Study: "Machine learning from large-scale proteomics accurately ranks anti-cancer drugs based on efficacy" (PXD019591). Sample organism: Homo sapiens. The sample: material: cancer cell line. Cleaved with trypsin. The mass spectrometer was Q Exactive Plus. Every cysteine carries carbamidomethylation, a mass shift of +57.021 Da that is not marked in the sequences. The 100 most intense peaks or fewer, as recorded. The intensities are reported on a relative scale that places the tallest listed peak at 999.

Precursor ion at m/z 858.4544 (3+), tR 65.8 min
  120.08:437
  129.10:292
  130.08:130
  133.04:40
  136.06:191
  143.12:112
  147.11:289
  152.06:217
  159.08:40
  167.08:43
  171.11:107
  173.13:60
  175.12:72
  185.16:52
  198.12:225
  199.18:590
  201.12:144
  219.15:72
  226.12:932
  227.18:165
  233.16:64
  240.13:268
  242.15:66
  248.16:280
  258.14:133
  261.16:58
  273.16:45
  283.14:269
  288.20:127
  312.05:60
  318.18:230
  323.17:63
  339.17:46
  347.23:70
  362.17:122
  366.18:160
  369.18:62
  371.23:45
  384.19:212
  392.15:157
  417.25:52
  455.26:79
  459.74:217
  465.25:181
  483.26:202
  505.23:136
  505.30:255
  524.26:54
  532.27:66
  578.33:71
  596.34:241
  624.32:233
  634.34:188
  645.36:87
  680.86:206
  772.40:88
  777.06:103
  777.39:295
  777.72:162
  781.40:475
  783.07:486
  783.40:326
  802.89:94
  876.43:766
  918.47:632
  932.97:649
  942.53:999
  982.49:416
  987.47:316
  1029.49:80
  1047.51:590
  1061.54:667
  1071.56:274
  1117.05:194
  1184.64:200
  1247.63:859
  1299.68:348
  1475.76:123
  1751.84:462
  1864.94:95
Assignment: LLPQGTVIFEDISIEHFEGTVTK 0.99
Modifications: none
Chemical formula: C118H185N27O37
Calculated mass: 2572.3425 Da
Share of listed intensity explained: 72%
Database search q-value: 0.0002
Protein match: Cold shock domain-containing protein E1 (CSDE1, O75534)
Residues whose order the peaks leave open: P3-Q4, G5-T6, E10-D11, S13-I14, G19-T20
Peak assignments: 120.08 [immonium F], 129.10 [y1-H2O], 130.08 [y1-NH3], 147.11 [y1], 159.08 [internal GT], 173.13 [internal TV-CO], 198.12 [internal PQ-CO], 199.18 [a2], 201.12 [internal TV], 226.12 [internal PQ], 227.18 [b2], 233.16 [internal IF-CO], 240.13 [internal GTV-H2O], 248.16 [y2], 258.14 [internal GTV], 261.16 [internal IF], 283.14 [internal PQG], 347.23 [y3], 371.23 [internal GTVI], 384.19 [internal PQGT], 392.15 [internal FED], 459.74 [y8++], 483.26 [internal PQGTV], 505.23 [internal IFED], 505.30 [y5], 524.26 [y9++], 596.34 [internal PQGTVI], 624.32 [y11++], 634.34 [y6], 680.86 [y12++], 781.40 [y7], 783.07 [y21+++], 783.40 [y21+++ 13C], 802.89 [y14++], 876.43 [y15++], 918.47 [y8], 932.97 [y16++], 982.49 [y17++], 1029.49 [y9-H2O], 1047.51 [y9], 1061.54 [y19++], 1117.05 [y20-NH3++], 1247.63 [y11], 1751.84 [y15], 1864.94 [y16]